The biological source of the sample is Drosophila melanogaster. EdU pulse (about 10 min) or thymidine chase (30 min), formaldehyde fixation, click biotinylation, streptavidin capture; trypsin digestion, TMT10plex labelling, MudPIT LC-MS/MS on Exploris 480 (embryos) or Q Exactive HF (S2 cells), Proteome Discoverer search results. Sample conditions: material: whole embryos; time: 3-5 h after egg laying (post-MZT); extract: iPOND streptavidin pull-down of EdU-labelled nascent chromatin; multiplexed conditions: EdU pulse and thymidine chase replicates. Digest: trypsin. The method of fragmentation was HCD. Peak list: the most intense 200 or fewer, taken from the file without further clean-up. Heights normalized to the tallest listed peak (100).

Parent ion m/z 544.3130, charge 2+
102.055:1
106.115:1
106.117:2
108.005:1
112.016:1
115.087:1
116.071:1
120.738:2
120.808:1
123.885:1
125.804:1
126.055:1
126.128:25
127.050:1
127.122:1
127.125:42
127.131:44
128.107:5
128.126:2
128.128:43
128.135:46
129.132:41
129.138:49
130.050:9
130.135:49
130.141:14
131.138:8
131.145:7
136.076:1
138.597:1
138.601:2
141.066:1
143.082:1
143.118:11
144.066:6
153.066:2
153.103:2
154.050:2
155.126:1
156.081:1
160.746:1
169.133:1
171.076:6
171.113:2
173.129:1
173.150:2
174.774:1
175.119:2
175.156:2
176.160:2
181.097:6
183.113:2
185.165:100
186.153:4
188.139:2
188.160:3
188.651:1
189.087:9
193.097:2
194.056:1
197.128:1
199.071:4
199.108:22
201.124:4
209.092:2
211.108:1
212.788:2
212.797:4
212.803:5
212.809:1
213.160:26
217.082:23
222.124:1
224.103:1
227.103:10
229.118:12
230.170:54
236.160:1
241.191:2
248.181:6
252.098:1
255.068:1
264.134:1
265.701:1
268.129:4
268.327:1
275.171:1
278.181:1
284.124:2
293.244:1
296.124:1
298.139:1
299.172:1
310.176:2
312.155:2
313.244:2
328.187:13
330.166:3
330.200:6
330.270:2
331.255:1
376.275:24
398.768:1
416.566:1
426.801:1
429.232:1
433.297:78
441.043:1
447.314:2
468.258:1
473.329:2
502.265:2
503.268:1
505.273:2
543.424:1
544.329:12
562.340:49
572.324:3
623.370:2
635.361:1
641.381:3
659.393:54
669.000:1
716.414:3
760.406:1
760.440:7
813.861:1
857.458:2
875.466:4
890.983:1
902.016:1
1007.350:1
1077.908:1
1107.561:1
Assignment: VIDTPEGK(tmt)
Chance of being right: 0.99
Next best: none
Modifications: a TMT 6/10/11-plex tag on K8; Molecular formula: C45[13C]4H83N10[15N]O16; Calculated monoisotopic mass: 1086.6124 Da; Intensity explained: 84%; Backbone bonds with an ion: 6 of 7; From protein: Glycogen phosphorylase (Glyp, Q9XTL9); Location: 207-214; Protein's organism: Drosophila melanogaster; Observed mass: 1086.611 Da; Residues the ladder does not order: V1-I2
Annotation: 376.275 [y1], 433.297 [y2], 562.340 [y3], 659.393 [y4], 330.200 [y4++], 760.440 [y5], 875.466 [y6], 213.160 [b2], 328.187 [b3], 429.232 [b4], 544.329 [y3-H2O], 641.381 [y4-H2O], 857.458 [y6-H2O], 310.176 [b3-H2O], 185.165 [a2], 171.113 [int(TP-CO)], 181.097 [int(TP-H2O)], 189.087 [int(DT-CO)], 199.071 [int(DT-H2O)], 199.108 [int(TP)], 201.124 [int(ID-CO)], 209.092 [int(PE-H2O)], 217.082 [int(DT)], 227.103 [int(PE)], 229.118 [int(ID)], 284.124 [int(PEG)], 312.155 [int(IDT-H2O)], 330.166 [int(IDT)], 102.055 [imm. E], 230.170 [cleaved tag], 126.128 [reporter], 127.122 [reporter], 127.125 [reporter], 127.131 [reporter], 128.126 [reporter], 128.128 [reporter], 128.135 [reporter], 129.132 [reporter], 129.138 [reporter], 130.135 [reporter], 130.141 [reporter], 131.138 [reporter], 131.145 [reporter]